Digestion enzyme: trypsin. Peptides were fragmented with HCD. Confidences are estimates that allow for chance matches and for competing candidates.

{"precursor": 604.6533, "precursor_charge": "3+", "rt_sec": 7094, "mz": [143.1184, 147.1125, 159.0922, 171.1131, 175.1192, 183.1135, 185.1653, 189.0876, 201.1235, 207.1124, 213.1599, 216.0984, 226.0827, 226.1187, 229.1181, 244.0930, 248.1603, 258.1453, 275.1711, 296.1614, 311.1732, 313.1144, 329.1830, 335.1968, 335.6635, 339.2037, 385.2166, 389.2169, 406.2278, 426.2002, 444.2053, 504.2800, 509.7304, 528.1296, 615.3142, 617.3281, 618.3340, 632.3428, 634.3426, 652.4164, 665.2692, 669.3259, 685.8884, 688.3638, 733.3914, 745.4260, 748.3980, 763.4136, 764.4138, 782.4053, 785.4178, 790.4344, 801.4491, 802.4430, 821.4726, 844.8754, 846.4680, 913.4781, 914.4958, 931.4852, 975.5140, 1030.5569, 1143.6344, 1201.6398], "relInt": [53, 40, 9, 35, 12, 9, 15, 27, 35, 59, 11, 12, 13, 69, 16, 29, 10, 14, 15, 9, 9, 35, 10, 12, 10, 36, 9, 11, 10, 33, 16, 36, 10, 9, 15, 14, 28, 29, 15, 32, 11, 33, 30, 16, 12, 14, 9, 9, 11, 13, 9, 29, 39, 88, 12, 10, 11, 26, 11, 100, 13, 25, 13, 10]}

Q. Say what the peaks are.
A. GL-28 internal (143.1184); y1 (147.1125); GL internal (171.1131); SL-18 internal (183.1135); LV-28 internal (185.1653); SL internal (201.1235); LV internal (213.1599); a2 (216.0984); b2-18 (226.0827); PQ internal (226.1187); VE internal (229.1181); b2 (244.0930); y2-17 (258.1453); y2 (275.1711); b3-18 (313.1144); LPQ internal (339.2037); y3-18 (385.2166); b4-18 (426.2002); b4 (444.2053); y4 (504.2800); y5-17 (615.3142); y5 (632.3428); b6 (669.3259); y6 (745.4260); b7 (782.4053); y7-17 (785.4178); y7 (802.4430); y8-18 (913.4781); y8 (931.4852); y9 (1030.5569); y10 (1143.6344)

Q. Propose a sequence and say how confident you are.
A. NESLPQLVEGLQTQQK 0.99

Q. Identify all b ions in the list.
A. b2, b4, b6 and b7.

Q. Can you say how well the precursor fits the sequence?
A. Expected m/z 604.6548; deviation -2.4 ppm.

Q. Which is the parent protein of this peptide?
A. Uncharacterized protein (Bd0895, Q6MPG0, Bdellovibrio bacteriovorus), residues 348 to 363.